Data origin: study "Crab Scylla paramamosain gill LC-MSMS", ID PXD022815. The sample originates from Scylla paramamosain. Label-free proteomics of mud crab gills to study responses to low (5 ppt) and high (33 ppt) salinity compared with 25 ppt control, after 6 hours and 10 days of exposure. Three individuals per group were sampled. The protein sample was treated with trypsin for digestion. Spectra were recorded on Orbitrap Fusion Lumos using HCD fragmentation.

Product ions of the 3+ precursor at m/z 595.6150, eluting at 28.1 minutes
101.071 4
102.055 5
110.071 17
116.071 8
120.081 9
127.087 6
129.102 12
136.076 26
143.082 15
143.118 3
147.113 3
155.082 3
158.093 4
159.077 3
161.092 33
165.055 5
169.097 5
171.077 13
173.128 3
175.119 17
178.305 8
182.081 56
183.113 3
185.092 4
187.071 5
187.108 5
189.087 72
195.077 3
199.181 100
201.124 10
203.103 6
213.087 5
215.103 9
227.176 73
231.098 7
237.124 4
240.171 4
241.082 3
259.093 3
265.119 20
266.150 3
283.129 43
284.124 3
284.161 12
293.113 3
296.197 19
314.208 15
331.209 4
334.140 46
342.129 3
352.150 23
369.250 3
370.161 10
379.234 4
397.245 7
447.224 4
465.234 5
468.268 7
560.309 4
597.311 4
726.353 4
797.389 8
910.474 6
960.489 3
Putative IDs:
1. VDATEETELAEEHGVR: probable, 90%
Modified residues: none
Formula: C73H117N21O31
Monoisotopic mass: 1783.8224 Da
Explained intensity: 11%
Bonds covered: 8 of 15
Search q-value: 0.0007
Neutral mass: 1783.823 Da
Order taken from the database: V1-D2, A3-E8, G14-V15
Annotation: 102.06 (imm E), 110.07 (imm H), 158.09 (y1-NH3), 175.12 (y1), 187.11 (a2), 215.10 (b2), 331.21 (y3), 447.22 (y8-NH3 2+), 468.27 (y4), 597.31 (y5), 726.35 (y6), 797.39 (y7), 910.47 (y8)